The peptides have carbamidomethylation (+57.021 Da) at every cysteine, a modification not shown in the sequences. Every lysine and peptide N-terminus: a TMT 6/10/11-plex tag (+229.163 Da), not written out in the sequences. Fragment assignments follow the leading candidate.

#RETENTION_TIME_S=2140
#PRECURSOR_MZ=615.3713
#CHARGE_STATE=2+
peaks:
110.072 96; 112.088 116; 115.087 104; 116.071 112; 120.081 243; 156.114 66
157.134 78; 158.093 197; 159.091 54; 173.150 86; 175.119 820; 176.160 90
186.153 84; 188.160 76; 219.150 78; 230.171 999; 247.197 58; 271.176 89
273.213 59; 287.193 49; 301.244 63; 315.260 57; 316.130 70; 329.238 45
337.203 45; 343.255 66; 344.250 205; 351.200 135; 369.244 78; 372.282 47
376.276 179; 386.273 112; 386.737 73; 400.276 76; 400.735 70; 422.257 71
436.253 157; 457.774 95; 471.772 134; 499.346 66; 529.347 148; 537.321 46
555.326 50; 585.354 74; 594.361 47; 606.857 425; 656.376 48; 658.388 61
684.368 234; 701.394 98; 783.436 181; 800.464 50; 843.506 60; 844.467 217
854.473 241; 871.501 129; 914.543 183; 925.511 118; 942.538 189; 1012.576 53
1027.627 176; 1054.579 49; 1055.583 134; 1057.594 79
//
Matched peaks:
- 175.12: y1
- 529.35: y5
- 658.39: y6
- 844.47: y7
- 386.27: b1
- 701.39: b3
- 800.46: b4
- 400.74: b4^2
- 871.50: b5
- 436.25: b5^2
- 942.54: b6
- 471.77: b6^2
- 158.09: y1-NH3
- 271.18: y2-NH3
- 555.33: b2-NH3
- 684.37: b3-NH3
- 783.44: b4-NH3
- 854.47: b5-NH3
- 925.51: b6-NH3
- 843.51: a5
- 914.54: a6
- 606.86: prec-NH3^2
- 316.13: internal WE
- 112.09: imm R-NH3
- 159.09: imm W
- 230.17: tag ion
Candidates, best first:
1. RWEVAALR, almost certain, 99%
PTMs: only the fixed ones | Elemental formula: C53[13C]4H93N16[15N]O13 | Matched intensity: 61% | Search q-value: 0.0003 | Precursor neutral mass: 1228.728 Da | Stretches of unproven order: none

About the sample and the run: Sample organism: Mus musculus. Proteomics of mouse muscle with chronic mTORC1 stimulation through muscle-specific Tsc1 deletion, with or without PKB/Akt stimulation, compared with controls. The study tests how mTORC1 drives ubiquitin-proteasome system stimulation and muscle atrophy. Experimental condition: material: skeletal muscle. Digested with trypsin. Data were collected on Q Exactive HF.